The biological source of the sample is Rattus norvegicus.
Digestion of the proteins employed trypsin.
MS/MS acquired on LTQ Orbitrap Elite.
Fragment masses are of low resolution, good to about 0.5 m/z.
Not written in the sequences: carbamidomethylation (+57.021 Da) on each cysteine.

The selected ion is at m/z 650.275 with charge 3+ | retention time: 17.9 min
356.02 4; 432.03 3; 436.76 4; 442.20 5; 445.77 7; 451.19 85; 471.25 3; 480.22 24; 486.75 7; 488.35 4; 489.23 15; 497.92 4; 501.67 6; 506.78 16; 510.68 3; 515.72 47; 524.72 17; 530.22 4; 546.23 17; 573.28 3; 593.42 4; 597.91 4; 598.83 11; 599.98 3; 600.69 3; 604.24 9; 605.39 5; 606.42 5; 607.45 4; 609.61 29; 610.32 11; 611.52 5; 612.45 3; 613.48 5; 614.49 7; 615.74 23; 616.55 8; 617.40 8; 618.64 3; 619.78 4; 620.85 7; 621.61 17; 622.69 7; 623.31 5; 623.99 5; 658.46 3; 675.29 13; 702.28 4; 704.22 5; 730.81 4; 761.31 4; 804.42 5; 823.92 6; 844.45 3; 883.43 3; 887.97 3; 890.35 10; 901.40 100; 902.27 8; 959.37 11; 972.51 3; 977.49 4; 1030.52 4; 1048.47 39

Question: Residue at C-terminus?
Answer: Arginine, R.

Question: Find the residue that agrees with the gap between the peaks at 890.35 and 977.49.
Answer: A gap of 87.14 fits serine (S), residue mass 87.03.

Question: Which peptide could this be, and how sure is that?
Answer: RESDESGESAPEEGGEGAR
Match confidence: 99%

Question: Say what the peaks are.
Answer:
y9+: 901.40
y9++: 451.19
b10-H2O++: 515.72
b10+: 1048.47
b9-H2O++: 480.22
y6+: 546.23
b10++: 524.72
y5+: 489.23
y7+: 675.29
b9-H2O+: 959.37
b8+: 890.35
y9+ iso1: 902.27
y10++: 486.75
y8+: 804.42
y13++: 623.31
b6+: 704.22
b4+: 488.35
y11++: 530.22
b14++: 730.81
b13++: 702.28
b7+: 761.31
b9+: 977.49
y10+: 972.51
b11++: 573.28

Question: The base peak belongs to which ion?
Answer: m/z 901.40 corresponds to y9+, i.e. the last 9 residues (PEEGGEGAR), charge 1+.

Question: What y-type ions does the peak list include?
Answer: y5, y6, y7, y8, y9, y10, y11 and y13.

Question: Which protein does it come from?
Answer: Autophagy-related protein 9A (Atg9a, Q5FWU3), residues 733 to 751 (shared; other genes: 1).